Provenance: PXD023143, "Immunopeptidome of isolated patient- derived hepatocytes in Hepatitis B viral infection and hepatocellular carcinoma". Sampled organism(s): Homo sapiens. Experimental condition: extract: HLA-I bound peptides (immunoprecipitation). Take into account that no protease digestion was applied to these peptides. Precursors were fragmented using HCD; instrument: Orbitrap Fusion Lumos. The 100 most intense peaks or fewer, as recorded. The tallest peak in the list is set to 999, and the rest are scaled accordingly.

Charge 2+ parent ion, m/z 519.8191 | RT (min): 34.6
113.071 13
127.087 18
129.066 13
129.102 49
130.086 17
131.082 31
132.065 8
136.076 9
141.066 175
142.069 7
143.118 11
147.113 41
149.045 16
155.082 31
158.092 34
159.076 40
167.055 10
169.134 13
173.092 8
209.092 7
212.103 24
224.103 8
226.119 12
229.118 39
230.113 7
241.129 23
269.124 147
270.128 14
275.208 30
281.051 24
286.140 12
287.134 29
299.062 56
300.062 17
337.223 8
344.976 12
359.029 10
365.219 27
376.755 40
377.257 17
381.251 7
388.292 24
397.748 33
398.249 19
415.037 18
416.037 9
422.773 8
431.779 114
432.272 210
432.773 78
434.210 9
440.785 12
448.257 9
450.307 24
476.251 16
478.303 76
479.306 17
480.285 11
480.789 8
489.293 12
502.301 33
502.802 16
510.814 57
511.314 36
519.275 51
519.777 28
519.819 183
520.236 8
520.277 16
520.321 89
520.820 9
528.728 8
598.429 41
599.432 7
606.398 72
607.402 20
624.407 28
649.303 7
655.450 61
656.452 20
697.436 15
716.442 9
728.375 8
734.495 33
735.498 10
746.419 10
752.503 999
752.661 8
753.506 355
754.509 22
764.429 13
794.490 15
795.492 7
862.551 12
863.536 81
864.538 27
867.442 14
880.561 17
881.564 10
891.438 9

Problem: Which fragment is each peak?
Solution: 147.113 = y1; 275.208 = y2; 388.292 = y3; 598.429 = y5; 655.450 = y6; 752.503 = y7; 376.755 = y7^2; 880.561 = y8; 440.785 = y8^2; 159.076 = b2; 287.134 = b3; 764.429 = b8; 129.102 = y1-H2O; 130.086 = y1-NH3; 863.536 = y8-NH3; 432.272 = y8-NH3^2; 141.066 = b2-H2O; 269.124 = b3-H2O; 746.419 = b8-H2O; 131.082 = a2; 510.814 = precursor-H2O^2; 519.819 = precursor^2; 127.087 = int PG-CO; 155.082 = int PG; 212.103 = int TQ-H2O; 226.119 = int QP; 230.113 = int TQ; 365.219 = int PGPL; 381.251 = int GPLL; 478.303 = int PGPLL; 606.398 = int PGPLLK; 142.069 = b2-H2O M+1; 270.128 = b3-H2O M+1; 377.257 = y7^2 M+1; 432.773 = y8-NH3^2 M+1; 479.306 = int PGPLL M+1; 511.314 = precursor-H2O^2 M+1; 520.321 = precursor^2 M+1; 520.820 = precursor^2 M+2; 599.432 = y5 M+1; 607.402 = int PGPLLK M+1; 656.452 = y6 M+1; 753.506 = y7 M+1; 754.509 = y7 M+2; 864.538 = y8-NH3 M+1; 881.564 = y8 M+1

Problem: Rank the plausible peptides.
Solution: GTQPGPLLKK
Posterior probability: 99%